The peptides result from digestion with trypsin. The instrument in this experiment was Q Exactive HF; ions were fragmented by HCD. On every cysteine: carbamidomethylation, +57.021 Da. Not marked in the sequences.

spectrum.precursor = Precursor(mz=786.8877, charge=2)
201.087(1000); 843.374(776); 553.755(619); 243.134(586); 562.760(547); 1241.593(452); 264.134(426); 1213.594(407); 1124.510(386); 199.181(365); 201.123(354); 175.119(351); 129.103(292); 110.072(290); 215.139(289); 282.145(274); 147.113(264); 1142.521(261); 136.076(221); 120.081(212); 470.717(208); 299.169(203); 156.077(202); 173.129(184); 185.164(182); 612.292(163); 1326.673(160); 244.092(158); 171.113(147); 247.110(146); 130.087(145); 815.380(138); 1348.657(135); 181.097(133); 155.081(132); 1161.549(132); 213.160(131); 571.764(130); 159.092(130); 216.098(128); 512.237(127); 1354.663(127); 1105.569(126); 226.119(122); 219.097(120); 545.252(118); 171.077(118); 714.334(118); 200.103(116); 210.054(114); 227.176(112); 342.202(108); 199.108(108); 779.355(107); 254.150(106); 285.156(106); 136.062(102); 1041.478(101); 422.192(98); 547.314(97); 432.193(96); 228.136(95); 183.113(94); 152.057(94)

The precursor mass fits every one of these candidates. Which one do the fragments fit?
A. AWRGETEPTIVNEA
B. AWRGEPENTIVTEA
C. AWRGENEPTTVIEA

C
b and y ions matched to peaks: 2 for A, 4 for B and 10 for C.

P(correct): 99%
Labelled peaks: 159.092 -> imm(W), 201.087 -> y2-H2O, 219.097 -> y2, 342.202 -> internal VIE, 422.192 -> b7^2+, 470.717 -> b8^2+, 512.237 -> b9-H2O^2+, 562.760 -> b10-H2O^2+, 571.764 -> b10^2+, 612.292 -> b11-H2O^2+, 714.334 -> b6, 815.380 -> a7, 843.374 -> b7, 1041.478 -> b9, 1124.510 -> b10-H2O, 1142.521 -> b10, 1213.594 -> a11, 1241.593 -> b11, 1326.673 -> a12, 1354.663 -> b12